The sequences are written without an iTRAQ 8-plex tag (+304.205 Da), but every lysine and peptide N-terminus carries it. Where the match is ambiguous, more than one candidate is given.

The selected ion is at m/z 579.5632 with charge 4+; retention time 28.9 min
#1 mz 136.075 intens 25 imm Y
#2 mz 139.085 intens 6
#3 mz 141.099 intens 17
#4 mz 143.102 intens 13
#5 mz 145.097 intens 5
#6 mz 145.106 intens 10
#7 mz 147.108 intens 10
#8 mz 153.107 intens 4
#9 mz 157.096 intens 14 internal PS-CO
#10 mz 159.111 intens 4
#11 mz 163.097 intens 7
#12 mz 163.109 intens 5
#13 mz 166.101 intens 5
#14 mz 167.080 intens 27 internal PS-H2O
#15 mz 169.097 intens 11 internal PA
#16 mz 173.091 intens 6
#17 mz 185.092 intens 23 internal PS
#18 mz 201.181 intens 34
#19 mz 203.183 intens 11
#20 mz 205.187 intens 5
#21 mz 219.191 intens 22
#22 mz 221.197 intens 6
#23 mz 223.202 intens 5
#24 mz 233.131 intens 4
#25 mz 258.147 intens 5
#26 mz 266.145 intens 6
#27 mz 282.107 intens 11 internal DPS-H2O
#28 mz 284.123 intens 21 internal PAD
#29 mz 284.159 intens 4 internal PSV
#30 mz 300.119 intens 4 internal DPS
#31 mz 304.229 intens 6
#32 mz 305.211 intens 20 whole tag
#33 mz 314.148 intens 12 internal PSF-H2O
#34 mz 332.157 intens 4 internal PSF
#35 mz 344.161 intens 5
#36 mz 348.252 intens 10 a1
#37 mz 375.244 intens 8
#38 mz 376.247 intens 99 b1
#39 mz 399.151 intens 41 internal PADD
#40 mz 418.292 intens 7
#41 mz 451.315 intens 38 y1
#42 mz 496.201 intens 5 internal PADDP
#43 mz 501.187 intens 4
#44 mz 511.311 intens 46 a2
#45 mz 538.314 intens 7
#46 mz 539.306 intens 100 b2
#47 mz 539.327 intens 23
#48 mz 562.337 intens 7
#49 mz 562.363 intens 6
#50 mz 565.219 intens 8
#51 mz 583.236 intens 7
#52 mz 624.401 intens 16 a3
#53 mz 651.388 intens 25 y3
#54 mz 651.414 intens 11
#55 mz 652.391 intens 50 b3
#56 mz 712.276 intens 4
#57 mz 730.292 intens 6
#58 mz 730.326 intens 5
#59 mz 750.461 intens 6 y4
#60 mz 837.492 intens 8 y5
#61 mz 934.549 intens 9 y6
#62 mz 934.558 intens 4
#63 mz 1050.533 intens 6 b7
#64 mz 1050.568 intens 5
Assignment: AYLPADDPSFPSVAEK
Estimated confidence: very strong
PTMs: only the fixed ones
Elemental formula: C92[13C]14H163N23[15N]2O32
Precursor mass error: -3.0 ppm
Observed mass: 2314.224 Da
Order not shown by the fragments: P4-D7, P8-F10, A14-E15

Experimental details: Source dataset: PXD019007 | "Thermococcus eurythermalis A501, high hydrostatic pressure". The sample comes from Thermococcus eurythermalis. Experimental condition: strain: A501; material: cells; medium: Thermococcales rich medium; genome: CP008887-CP008888. Digest: trypsin. For these measurements the instrument was TripleTOF 5600.